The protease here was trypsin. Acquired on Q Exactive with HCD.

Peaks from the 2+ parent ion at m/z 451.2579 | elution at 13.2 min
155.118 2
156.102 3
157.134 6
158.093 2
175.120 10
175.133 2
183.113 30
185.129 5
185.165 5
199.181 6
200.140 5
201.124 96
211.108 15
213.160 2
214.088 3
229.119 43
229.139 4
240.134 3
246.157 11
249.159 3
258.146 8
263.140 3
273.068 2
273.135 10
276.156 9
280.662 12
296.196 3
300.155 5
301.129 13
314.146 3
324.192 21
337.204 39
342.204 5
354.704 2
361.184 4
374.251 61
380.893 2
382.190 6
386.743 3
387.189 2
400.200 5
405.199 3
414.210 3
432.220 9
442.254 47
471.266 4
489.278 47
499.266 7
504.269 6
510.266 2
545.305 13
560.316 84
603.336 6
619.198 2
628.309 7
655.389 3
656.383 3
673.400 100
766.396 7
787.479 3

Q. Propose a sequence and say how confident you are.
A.
1) EVLADARK: near certain

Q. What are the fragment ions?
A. y3 374.251; y4 489.278; y5 560.316; y5^2 280.662; y6 673.400; y6^2 337.204; b2 229.119; b3 342.204; y4-H2O 471.266; y6-H2O 655.389; b2-H2O 211.108; b3-H2O 324.192; a2 201.124; p-H2O^2 442.254; internal LA-CO 157.134; internal LA 185.129; internal VL-CO 185.165; internal VL 213.160; internal LAD 300.155; internal ADAR 414.210

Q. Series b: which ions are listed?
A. b2 and b3.

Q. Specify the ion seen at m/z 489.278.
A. The ion observed at m/z 489.278 is y4. It represents the last 4 residues (DARK), charge 1+.